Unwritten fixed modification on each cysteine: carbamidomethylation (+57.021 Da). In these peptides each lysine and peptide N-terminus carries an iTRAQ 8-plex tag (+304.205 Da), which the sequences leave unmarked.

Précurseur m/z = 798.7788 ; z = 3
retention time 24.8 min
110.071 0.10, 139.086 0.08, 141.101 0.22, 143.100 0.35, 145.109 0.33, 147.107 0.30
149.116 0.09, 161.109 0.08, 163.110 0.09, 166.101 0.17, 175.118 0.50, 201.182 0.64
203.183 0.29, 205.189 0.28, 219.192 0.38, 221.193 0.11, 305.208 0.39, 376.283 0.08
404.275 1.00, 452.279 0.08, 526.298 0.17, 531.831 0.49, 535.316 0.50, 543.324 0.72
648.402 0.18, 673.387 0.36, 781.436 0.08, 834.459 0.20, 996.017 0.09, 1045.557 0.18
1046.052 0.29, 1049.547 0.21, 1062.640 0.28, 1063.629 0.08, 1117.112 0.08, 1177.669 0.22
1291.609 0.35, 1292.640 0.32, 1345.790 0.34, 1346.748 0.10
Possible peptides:
- VMLGETNPADSKPGTIR, 0.99
Elemental formula: C89[13C]14H176N28[15N]2O32S
Precursor mass error: -2.2 ppm
Share of listed intensity explained: 57%
Neutral mass: 2393.315 Da
Order taken from the database: G4-E5, T6-N7, P8-A9, S11-K12, P13-I16
Labelled peaks: y1 175.12; intact tag 305.21; a1 376.28; b1 404.28; y5-NH3 526.30; y7++ 531.83; b2 535.32; y5 543.32; b3 648.40; y10++ 673.39; b5 834.46; y16++ 996.02; b15-NH3++ 1045.56; b15-NH3++ isotope 1046.05; b7 1049.55; y7 1062.64; y8 1177.67; y10 1345.79

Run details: For digestion, trypsin was used. The peptides were measured on Q Exactive.